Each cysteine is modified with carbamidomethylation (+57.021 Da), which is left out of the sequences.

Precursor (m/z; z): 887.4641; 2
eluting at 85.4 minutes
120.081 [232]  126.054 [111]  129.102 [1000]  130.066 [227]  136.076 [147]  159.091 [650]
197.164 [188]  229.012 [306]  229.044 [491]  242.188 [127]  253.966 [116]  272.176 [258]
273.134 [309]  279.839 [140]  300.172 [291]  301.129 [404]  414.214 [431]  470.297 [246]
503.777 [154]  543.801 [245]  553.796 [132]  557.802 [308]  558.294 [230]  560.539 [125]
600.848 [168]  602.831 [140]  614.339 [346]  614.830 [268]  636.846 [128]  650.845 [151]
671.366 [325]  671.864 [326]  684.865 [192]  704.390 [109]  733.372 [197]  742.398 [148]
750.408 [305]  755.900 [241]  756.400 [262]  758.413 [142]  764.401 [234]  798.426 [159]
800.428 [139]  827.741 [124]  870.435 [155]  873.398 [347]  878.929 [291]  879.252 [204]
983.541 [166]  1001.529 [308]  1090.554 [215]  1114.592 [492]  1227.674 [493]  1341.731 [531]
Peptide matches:
  KILDKCQEVINWLD [0.55]
  KILDKCNEIINWLD [0.35]
Measured neutral mass: 1772.914 Da
Fragment matches (best match):
Imm-W	159.091
b2	242.188
internal-INW	414.214
b4	470.297
b9^2	557.802
b10^2	614.339
b11^2	671.366
b11^2 isotope	671.864
b12-17^2	755.900
b12-17^2 isotope	756.400
b6	758.413
b12^2	764.401
y7-18	870.435
b9	1114.592
b10	1227.674
b11	1341.731

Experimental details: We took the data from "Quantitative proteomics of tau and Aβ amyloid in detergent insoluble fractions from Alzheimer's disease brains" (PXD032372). Species sampled: Homo sapiens. Sample details: material: frontal cortex; clinical group: Alzheimer's disease. The digest was prepared with Lys-N. Note that the data were acquired on Orbitrap Eclipse with HCD fragmentation.